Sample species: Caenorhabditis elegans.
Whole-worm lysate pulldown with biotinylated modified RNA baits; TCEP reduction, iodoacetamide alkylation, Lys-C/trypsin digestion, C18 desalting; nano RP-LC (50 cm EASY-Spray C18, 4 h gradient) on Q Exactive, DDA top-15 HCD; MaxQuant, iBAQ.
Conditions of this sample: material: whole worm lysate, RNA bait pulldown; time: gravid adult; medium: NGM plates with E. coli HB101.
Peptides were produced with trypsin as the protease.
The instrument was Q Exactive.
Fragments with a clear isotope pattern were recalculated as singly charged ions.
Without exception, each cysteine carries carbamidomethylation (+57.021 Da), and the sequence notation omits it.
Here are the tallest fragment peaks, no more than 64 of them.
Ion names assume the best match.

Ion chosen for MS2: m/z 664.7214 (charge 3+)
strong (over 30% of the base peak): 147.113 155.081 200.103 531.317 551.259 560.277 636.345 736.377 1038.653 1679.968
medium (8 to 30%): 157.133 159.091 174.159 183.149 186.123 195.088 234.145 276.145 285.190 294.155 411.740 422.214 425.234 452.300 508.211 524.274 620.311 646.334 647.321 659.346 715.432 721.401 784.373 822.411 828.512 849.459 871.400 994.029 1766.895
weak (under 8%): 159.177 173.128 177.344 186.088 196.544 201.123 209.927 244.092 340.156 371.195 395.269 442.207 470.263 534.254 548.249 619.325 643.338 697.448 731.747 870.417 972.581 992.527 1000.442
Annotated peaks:
y1+ 147.11
b3+ 200.10
y2+ 234.15
y5+ 531.32
y14++ 697.45
y7+ 715.43
y8+ 828.51
y10+ 1038.65
y17+ 1679.97
Peptide call: GAAIGNDGLGKPIIALPSISK (very likely)
Modifications: none
Mass error: +0.4 ppm
Explained intensity: 32%
Bond coverage: 9 of 20
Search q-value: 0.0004
From protein: Acetyl-CoA hydrolase (acer-1, Q18599)
Location: 377-397
Order not shown by the fragments: G1-A3, G5-D7, G8-K11, P12-I13, A15-L16, P17-I19